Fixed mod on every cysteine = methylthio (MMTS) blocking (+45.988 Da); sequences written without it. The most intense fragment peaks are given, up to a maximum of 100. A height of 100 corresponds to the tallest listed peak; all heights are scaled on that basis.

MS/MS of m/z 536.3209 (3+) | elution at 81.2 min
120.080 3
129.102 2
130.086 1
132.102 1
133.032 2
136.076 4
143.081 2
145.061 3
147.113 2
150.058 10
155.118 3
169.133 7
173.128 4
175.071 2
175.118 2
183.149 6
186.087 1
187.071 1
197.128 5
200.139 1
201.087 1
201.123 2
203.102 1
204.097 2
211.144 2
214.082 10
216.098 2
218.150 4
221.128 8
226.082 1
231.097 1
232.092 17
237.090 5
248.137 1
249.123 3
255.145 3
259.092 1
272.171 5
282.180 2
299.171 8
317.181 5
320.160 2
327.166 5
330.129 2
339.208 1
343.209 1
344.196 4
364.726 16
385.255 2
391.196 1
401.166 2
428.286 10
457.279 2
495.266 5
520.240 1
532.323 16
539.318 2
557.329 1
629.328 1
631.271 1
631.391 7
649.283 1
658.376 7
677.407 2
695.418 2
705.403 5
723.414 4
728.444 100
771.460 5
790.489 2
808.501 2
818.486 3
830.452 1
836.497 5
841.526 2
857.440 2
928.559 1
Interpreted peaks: y1 +K = 147.113 | y2 +A = 218.150 | y4 +PI = 428.286 | y5 +E = 557.329 | y6 +T = 658.376 | y7 +L = 771.460 | b6 = 723.414 | b7 +L = 836.497 | y1-H2O = 129.102 | y1-NH3 = 130.086 | y2-H2O = 200.139 | y2-NH3 = 201.123 | y5-H2O = 539.318 | b2-H2O = 226.082 | b4-H2O = 495.266 | b4-H2O²⁺ = 248.137 | b6-H2O = 705.403 | b7-H2O = 818.486 | a2 = 216.098 | a6 = 695.418 | a7 = 808.501
Proposed sequence: ENLRPILLTEPIAK
ID confidence: firm
Calculated monoisotopic mass: 1605.9454 Da | Precursor mass error: -2.8 ppm | Share of listed intensity explained: 18% | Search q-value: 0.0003 | From protein: non-specific serine/threonine protein kinase (AXG93_2587s1380, A0A176WSA1) | Taxon: Marchantia polymorpha | Precursor neutral mass: 1605.941 Da
Likely co-fragmented peptide: SGSIPVFIPR/2 at m/z 536.81, with b2 = 145.061 | y1 = 175.118 | b3 = 232.092 | y2 = 272.171 | y3 = 385.255 | y4 = 532.323 | y5 = 631.391 | y6 = 728.444 | y7 = 841.526 | y8 = 928.559

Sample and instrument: Source species: Marchantia polymorpha. Digestion enzyme: trypsin. Tandem mass spectra were obtained on Orbitrap Exploris 480 by means of HCD fragmentation.